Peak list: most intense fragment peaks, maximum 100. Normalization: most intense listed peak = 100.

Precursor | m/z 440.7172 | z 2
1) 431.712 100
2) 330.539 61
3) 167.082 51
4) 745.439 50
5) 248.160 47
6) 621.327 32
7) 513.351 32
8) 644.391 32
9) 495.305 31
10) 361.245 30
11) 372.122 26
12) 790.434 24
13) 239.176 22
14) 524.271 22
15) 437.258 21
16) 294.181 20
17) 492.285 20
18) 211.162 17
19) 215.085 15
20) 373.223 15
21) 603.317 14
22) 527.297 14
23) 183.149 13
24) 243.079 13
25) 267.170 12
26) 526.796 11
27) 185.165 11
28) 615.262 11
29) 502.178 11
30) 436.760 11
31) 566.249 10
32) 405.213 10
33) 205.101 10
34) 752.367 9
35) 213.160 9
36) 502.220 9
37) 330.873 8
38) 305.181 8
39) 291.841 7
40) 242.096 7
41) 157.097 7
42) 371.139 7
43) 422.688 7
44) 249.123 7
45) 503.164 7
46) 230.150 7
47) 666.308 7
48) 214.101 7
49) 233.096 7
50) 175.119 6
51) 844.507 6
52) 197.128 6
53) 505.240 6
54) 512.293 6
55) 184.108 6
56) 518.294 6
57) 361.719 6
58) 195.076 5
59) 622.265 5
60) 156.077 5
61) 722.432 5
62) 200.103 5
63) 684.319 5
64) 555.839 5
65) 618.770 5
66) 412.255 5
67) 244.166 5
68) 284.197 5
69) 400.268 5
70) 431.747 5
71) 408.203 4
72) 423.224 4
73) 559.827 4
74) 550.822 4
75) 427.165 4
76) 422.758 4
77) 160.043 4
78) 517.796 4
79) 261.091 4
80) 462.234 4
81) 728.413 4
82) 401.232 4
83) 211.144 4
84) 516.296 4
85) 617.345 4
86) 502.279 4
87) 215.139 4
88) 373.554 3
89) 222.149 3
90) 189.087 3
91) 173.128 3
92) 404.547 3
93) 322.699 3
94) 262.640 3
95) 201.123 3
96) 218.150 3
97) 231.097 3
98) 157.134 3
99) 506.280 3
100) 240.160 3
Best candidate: QMEMLTK
Match confidence: near certain, 99%
Modifications: none; Monoisotopic mass: 879.4194 Da; Mass error: +0.5 ppm; Bonds covered: 5 of 6; From protein: DNA repair protein RAD50 (RAD50, Q92878); Residues: 537-543; Precursor neutral mass: 879.420 Da; Residues the ladder does not order: T6-K7
Ion assignments:
- 248.160: y2+ +TK
- 361.245: y3+ +L
- 492.285: y4+ +M
- 621.327: y5+ +E
- 752.367: y6+ +M
- 230.150: y2-H2O+
- 603.317: y5-H2O+
- 242.096: b2-H2O+
- 243.079: b2-NH3+
- 371.139: b3-H2O+
- 372.122: b3-NH3+
- 502.178: b4-H2O+
- 503.164: b4-NH3+
- 615.262: b5-H2O+
- 431.712: p-H2O++

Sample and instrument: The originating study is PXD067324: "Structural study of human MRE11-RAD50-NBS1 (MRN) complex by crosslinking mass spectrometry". The sample derives from Homo sapiens. Experimental condition: material: purified recombinant MRN complex with ATM and DNA; strain: Expi293F (expression host); treatment: BS3 crosslinking with 80 bp dsDNA, ATP and ATM; extract: in-gel trypsin digest. The digest was prepared with trypsin. Instrument for these spectra: Orbitrap Exploris 480. Processing: isotope clusters collapsed and converted to charge 1; other peaks left as measured.